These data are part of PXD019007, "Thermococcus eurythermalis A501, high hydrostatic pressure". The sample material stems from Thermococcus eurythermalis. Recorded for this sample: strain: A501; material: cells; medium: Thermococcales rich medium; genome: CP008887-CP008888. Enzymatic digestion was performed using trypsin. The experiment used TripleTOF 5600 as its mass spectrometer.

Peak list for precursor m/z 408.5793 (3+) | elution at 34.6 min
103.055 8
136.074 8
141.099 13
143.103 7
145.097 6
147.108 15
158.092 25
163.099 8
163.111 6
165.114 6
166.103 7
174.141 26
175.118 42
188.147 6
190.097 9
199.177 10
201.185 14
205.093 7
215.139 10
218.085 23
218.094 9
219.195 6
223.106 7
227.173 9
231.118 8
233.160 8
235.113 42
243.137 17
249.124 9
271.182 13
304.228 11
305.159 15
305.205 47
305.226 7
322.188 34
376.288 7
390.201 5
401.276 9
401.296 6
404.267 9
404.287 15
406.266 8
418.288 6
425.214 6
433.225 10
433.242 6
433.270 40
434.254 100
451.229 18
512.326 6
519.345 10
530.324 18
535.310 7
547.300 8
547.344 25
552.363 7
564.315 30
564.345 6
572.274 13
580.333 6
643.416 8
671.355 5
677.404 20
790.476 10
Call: [iTRAQ8plex]-EILLEFR
Assignment confidence: 0.99
Next best: none found
Modified residues: an iTRAQ 8-plex tag on the N-terminus
Chemical formula: C50[13C]7H94N13[15N]O15
Calculated mass: 1222.7228 Da
Matched intensity: 38%
Cleavages seen: 6 of 6
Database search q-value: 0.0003
Protein: Fe-S oxidoreductase (TEU_02155, A0A097QRZ8)
Precursor neutral mass: 1222.716 Da
Ions assigned: 175.12 y1+, 322.19 y2+, 451.23 y3+, 564.32 y4+, 677.40 y5+, 790.48 y6+, 434.25 b1+, 547.34 b2+, 158.09 y1-NH3+, 305.16 y2-NH3+, 433.23 y3-H2O+, 406.27 a1+, 519.35 a2+, 390.20 internal LEF